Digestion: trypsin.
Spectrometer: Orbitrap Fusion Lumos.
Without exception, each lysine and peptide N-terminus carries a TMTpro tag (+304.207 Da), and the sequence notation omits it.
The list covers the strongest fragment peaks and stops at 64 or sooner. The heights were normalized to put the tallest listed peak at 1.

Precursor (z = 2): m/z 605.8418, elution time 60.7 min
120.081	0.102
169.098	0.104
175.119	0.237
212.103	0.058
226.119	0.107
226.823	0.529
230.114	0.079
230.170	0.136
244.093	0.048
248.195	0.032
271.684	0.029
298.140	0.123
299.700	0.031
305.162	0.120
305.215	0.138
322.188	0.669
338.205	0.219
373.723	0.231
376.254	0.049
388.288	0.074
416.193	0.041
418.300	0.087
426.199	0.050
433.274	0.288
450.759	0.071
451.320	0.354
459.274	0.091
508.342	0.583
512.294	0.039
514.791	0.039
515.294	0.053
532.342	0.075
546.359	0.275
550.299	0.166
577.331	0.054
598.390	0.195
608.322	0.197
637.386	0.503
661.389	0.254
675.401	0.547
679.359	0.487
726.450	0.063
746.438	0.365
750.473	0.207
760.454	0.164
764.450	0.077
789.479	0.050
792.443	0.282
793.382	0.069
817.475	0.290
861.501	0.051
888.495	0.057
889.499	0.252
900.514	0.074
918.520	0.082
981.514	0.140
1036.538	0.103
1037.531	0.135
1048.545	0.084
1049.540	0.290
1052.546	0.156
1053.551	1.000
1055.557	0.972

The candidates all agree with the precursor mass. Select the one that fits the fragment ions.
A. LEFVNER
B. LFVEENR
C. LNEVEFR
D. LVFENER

Choice C (LNEVEFR). Count of matched b and y ions: 3 for A, 3 for B, 9 for C and 3 for D.

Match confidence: 0.98
Assigned peaks: 120.08: F immonium, 175.12: y1, 305.16: y2-NH3, 305.22: tag ion, 322.19: y2, 418.30: b1, 532.34: b2, 550.30: y4, 661.39: b3, 760.45: b4, 793.38: y6, 861.50: a5, 889.50: b5
Likely also present: SESAIPAEQFK (3+), giving 451.32: y1, 598.39: y2, 608.32: b3, 679.36: b4, 726.45: y3, 792.44: b5